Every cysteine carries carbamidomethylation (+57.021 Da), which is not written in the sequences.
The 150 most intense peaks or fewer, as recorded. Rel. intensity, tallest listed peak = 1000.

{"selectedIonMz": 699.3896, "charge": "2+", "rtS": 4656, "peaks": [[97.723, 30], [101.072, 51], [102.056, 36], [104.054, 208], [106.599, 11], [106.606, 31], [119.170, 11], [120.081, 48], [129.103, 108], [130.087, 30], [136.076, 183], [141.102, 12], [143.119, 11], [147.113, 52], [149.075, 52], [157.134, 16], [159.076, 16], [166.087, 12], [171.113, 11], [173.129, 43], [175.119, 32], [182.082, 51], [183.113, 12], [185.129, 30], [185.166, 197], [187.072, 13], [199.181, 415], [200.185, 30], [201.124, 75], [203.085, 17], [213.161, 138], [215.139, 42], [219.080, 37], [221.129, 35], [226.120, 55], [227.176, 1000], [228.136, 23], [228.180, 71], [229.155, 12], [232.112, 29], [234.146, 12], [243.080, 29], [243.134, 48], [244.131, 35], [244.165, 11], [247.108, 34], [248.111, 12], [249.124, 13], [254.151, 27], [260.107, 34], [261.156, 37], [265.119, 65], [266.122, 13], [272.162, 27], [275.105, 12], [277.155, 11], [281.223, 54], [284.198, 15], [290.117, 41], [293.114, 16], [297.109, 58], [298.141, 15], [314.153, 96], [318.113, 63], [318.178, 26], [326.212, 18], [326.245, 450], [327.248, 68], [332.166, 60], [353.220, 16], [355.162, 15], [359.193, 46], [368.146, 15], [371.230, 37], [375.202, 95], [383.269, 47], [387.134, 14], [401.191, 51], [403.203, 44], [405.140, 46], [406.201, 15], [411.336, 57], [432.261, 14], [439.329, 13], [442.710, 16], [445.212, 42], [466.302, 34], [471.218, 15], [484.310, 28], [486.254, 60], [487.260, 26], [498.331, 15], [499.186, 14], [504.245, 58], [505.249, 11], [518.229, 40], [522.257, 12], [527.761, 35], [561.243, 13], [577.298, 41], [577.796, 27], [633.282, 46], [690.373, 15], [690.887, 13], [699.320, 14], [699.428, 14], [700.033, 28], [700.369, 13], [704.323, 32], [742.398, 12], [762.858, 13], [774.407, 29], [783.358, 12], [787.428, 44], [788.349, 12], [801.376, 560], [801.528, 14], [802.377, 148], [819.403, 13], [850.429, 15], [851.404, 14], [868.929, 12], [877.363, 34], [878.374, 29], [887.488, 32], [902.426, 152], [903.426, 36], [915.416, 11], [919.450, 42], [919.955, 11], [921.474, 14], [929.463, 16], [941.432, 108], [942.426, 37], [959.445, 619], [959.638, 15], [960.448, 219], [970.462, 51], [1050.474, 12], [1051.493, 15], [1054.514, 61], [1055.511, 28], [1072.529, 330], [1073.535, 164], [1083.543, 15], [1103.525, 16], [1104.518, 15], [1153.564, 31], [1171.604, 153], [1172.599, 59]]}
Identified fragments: 147.113 y1; 261.156 y3; 318.178 y4; 375.202 y5; 504.245 y6; 633.282 y7; 704.323 y8; 801.376 y9; 401.191 y9^2; 902.426 y10; 959.445 y11; 1072.529 y12; 1171.604 y13; 227.176 b2; 326.245 b3; 439.329 b4; 129.103 y1-18; 130.087 y1-17; 244.131 y3-17; 783.358 y9-18; 442.710 y10-18^2; 941.432 y11-18; 471.218 y11-18^2; 1054.514 y12-18; 527.761 y12-18^2; 577.298 y13-18^2; 199.181 a2; 411.336 a4; 143.119 internal-IG-28; 159.076 internal-GT; 171.113 internal-IG; 185.166 internal-LV-28; 187.072 internal-EG; 213.161 internal-LV; 254.151 internal-IGT-18; 272.162 internal-IGT; 298.141 internal-PAE; 371.230 internal-VIGT; 383.269 internal-LVIG; 102.056 immonium E; 200.185 a2 M+1; 228.180 b2 M+1; 327.248 b3 M+1; 505.249 y6 M+1; 577.796 y13-18^2 M+1; 802.377 y9 M+1; 903.426 y10 M+1; 960.448 y11 M+1; 1055.511 y12-18 M+1; 1073.535 y12 M+1; 1172.599 y13 M+1
Call: LLVIGTPAEEGGGGK
Match probability: 99%
Lower-ranked matches: none
Modified residues: none | Formula: C61H104N16O21 | Intensity explained: 66% | Backbone bonds with an ion: 12 of 14 | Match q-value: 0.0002 | Protein: Peptidase M20 domain-containing protein 2 (NEMVEDRAFT_v1g132910, A7SUT4) | Position in protein: 126-140 | Stretches of unproven order: none

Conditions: Source organism: Nematostella vectensis. Proteolysis was carried out with trypsin. Acquisition details: instrument Q Exactive, fragmentation HCD.